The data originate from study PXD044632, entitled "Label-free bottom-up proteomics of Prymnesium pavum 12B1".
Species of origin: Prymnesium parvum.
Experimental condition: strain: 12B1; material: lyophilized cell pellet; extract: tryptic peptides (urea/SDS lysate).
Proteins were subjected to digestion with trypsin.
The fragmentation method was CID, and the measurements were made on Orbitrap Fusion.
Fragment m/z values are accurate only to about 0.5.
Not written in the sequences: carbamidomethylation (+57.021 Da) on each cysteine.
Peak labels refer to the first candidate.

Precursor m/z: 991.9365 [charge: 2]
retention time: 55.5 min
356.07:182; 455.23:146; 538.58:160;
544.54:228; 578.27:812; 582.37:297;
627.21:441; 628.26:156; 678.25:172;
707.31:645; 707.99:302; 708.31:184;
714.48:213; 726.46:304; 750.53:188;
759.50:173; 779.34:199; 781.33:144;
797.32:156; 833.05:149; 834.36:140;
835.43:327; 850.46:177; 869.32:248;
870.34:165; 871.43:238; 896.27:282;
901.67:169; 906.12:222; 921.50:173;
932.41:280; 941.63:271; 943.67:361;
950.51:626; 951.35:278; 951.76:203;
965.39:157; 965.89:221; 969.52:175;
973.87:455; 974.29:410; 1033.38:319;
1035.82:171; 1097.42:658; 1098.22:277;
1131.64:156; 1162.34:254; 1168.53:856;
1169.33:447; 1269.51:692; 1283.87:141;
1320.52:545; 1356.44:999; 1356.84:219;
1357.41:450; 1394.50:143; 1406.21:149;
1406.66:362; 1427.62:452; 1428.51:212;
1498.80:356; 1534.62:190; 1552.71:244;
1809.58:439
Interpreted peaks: 356.07 is b3, 578.27 is y4, 627.21 is b6, 628.26 is b6 isotope, 707.31 is y5, 714.48 is b7 or y12(2+), 797.32 is b8-H2O, 835.43 is y6, 932.41 is y7-H2O, 950.51 is y7, 951.35 is y7 isotope, 1033.38 is b10, 1097.42 is y8, 1098.22 is y8 isotope, 1168.53 is y9, 1269.51 is y10, 1356.44 is y11, 1427.62 is y12, 1428.51 is y12 isotope, 1498.80 is y13, 1534.62 is b14-H2O, 1552.71 is b14
Possible sequences:
* EILEAASTAM(+15.99)DQEM(+15.99)QQR - 99%
Molecular formula: C78H131N23O33S2; Monoisotopic mass: 1981.8721 Da; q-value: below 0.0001; Protein: AP-2 complex subunit alpha (AB1Y20_018415, A0AB34JRK4); Taxon: Prymnesium parvum; Residues the ladder does not order: E1-L3, Q15-R17